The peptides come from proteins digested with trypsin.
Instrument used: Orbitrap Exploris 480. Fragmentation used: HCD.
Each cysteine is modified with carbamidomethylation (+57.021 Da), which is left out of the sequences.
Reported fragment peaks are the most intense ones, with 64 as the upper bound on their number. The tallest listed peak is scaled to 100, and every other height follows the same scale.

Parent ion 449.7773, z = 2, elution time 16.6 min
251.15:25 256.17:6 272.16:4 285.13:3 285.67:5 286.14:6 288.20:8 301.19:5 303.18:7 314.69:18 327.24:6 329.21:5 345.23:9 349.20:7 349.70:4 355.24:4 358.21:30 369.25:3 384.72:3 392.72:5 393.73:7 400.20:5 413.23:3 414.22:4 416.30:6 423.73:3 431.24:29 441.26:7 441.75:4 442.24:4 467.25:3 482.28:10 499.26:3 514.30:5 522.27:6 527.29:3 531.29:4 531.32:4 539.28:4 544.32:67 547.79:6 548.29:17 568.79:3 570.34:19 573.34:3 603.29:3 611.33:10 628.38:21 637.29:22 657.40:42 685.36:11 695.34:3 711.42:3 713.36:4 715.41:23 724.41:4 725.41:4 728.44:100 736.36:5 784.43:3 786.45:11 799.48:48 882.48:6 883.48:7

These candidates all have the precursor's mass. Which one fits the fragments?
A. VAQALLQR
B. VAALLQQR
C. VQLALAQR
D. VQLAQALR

B; VAALLQQR. Matching the b and y ions to the spectrum gives 3 for A, 8 for B, 2 for C and 2 for D.

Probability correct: 99%
Annotated peaks:
y(6) 728.44
y(4) 544.32
y(7) 799.48
y(5) 657.40
y(3) 431.24
y(2) 303.18
parent-17^2+ 441.26
a(4) 327.24
int. AAL 256.17
y(5)^2+ 329.21
b(4) 355.24
y(6)-17 711.42
int. AALL 369.25
y(4)-17 527.29
y(3)-18 413.23
Looks chimeric with: HLPDGTLEHLGR [z=3] - b(2) 251.15, y(3) 345.23, y(4) 482.28, y(5) 611.33, y(6) 724.41, y(8) 882.48